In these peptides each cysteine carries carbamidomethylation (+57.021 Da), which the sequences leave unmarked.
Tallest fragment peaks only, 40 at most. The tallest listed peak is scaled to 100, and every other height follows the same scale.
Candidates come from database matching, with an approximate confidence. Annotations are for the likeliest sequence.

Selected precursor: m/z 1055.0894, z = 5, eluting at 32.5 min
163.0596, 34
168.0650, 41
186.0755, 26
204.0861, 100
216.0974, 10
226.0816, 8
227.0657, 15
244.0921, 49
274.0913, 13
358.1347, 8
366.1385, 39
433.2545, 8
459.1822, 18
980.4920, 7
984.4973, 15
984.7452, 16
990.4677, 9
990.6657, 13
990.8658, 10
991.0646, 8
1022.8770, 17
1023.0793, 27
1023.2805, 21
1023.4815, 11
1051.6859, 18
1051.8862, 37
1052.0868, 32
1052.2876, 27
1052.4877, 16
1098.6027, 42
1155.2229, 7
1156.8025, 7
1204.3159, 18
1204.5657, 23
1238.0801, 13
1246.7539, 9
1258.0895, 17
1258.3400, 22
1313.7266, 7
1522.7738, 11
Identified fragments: none
Interpretation: no confident match
Precursor neutral mass: 5270.411 Da

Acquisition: Peptides were generated by digestion with trypsin. Ion dissociation was performed by HCD.